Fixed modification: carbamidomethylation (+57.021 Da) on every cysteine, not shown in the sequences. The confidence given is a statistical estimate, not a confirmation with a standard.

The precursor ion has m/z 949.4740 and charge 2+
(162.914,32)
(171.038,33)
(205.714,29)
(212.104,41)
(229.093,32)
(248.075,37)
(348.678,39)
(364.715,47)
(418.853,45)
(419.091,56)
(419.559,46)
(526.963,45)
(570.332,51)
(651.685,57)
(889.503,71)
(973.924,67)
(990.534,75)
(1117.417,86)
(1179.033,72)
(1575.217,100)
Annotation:
- y5, 570.33
- y8 +TFA, 889.50
- y9 +T, 990.53
- b2 +NN, 229.09
Best match: NNTYTAATATTFAPNIAR
ID confidence: 60%
Observed mass: 1896.933 Da

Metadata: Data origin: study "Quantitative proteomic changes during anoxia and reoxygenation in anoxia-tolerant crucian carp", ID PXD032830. The study asks how the proteome of the anoxia-tolerant crucian carp responds to anoxia and reoxygenation. Brain, heart and liver from fish kept in normoxia, five days of anoxia, or five days of anoxia plus one day of reoxygenation (six fish per group) were analysed by label-free proteomics. Conditions of this sample: organism: Carassius carassius. The peptides result from digestion with trypsin. Mass spectrometer: Q Exactive.